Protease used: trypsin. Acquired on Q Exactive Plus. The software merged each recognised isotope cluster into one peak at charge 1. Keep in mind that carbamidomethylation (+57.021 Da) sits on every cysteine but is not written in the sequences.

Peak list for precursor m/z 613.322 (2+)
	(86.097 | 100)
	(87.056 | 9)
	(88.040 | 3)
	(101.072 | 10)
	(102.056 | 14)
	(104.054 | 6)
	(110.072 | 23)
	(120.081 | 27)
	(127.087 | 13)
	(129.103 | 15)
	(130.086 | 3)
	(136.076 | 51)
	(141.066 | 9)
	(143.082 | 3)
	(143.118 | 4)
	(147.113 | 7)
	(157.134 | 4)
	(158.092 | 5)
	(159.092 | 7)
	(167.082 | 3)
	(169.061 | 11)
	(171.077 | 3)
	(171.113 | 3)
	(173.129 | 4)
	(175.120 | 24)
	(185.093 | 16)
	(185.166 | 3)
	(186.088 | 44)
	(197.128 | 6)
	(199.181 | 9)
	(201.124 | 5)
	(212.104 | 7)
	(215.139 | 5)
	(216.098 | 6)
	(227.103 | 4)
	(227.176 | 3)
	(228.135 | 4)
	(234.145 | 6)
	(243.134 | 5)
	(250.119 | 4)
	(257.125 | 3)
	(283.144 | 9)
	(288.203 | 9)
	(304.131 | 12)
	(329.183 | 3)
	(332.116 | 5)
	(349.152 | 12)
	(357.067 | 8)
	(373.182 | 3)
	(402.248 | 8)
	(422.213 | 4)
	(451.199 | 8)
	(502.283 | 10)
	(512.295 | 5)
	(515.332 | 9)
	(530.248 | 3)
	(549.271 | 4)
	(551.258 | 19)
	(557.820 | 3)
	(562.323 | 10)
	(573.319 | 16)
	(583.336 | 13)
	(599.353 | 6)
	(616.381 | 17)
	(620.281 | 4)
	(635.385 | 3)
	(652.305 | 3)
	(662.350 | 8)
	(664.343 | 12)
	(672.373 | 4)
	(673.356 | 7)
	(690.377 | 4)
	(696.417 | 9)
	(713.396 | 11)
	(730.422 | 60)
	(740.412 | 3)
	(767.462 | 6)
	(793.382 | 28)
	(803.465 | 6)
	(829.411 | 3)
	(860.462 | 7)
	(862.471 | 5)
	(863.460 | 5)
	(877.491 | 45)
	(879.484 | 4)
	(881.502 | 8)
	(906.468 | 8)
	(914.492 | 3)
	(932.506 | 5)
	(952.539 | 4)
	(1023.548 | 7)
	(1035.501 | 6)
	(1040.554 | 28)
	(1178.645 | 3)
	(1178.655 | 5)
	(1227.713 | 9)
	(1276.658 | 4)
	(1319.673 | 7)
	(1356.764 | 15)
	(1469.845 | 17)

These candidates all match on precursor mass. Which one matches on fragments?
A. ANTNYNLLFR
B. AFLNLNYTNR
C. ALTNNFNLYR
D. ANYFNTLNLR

Which one? D, ANYFNTLNLR. b and y ion matches: 3 for A, 2 for B, 1 for C and 10 for D.

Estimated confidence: confident, 99%
Peak identities:
86.097	imm L/I
87.056	imm N
120.081	imm F
136.076	imm Y
158.092	a2
169.061	b2-NH3
175.120	y1
186.088	b2
197.128	int. TL-H2O
215.139	int. TL
216.098	int. NT
228.135	int. LN
288.203	y2
329.183	int. NTL
349.152	b3
402.248	y3
515.332	y4
599.353	y5-NH3
616.381	y5
713.396	y6-NH3
730.422	y6
860.462	y7-NH3
877.491	y7
1040.554	y8